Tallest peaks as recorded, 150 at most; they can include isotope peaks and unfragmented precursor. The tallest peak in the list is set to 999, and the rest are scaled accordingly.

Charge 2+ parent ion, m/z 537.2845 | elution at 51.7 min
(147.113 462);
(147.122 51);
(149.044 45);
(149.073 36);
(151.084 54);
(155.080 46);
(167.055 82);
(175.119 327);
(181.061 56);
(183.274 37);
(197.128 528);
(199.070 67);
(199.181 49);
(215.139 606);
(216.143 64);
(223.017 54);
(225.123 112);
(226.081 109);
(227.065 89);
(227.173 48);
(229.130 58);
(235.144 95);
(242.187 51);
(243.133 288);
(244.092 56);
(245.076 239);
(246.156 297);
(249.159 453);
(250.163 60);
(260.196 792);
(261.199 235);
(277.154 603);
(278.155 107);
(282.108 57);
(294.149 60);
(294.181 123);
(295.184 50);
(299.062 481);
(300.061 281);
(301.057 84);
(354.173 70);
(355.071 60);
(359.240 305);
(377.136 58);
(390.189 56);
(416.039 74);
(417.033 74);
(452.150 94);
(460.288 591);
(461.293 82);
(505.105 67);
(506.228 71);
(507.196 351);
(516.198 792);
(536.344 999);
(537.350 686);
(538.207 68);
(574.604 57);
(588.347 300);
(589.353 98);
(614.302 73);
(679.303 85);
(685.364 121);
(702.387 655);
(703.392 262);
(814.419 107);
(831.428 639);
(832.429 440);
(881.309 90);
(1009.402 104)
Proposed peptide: ELENQTLAR
How sure: confident
Chemical formula: C44H76N14O17
Intensity explained: 35%
Backbone bonds with an ion: 7 of 8
From protein: FHA domain-containing protein (B9G79_12875, A0A1Z3NAB8)
Protein positions: 752-760
Organism: Bdellovibrio bacteriovorus
Fragment assignments: 175.119 is y1, 215.139 is a2, 216.143 is a2 isotope, 225.123 is b2-H2O, 229.130 is y2-NH3, 243.133 is b2, 246.156 is y2, 359.240 is y3, 460.288 is y4, 461.293 is y4 isotope, 588.347 is y5, 589.353 is y5 isotope, 685.364 is y6-NH3, 702.387 is y6, 703.392 is y6 isotope, 831.428 is y7, 832.429 is y7 isotope

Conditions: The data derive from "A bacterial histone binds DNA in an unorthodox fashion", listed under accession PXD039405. Sample details: organism: Bdellovibrio bacteriovorus; material: cells; extract: whole cell extract; method: Q Exactive, HCD, 120 min gradient. The peptides come from proteins digested with trypsin. The method of fragmentation was HCD.